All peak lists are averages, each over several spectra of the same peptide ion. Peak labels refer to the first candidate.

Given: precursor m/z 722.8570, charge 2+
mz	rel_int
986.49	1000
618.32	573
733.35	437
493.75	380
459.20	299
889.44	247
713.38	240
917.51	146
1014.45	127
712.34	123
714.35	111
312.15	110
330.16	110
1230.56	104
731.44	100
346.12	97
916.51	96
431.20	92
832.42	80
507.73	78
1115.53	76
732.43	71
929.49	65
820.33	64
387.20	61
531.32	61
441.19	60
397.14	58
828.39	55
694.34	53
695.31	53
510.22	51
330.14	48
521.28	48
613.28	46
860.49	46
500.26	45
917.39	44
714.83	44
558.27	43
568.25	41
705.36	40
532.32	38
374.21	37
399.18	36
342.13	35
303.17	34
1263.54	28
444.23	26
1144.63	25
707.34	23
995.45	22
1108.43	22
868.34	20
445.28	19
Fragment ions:
| m/z | ion |
|---|---|
| 303.17 | y2 +QR |
| 374.21 | y3 +A |
| 521.28 | y4 +F |
| 618.32 | y5 +P |
| 733.35 | y6 +D |
| 832.42 | y7 +V |
| 889.44 | y8 +G |
| 986.49 | y9 +P |
| 493.75 | y9^2+ |
| 1115.53 | y10 +E |
| 558.27 | y10^2+ |
| 1230.56 | y11 +D |
| 330.16 | b3 +LTD |
| 459.20 | b4 +E |
| 613.28 | b6 +PG |
| 712.34 | b7 +V |
| 312.15 | b3-18 |
| 441.19 | b4-18 |
| 694.34 | b7-18 |
| 431.20 | a4 |
| 342.13 | internal DEP |
| 346.12 | internal TDE |
Putative peptide: LTDEPGVDPFAQR (secure)
Mods: none
Theoretical neutral mass: 1443.6994 Da
Residues the ladder does not order: L1-T2, Q12-R13

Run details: The material is from Zea mays. Ions fragmented via CID.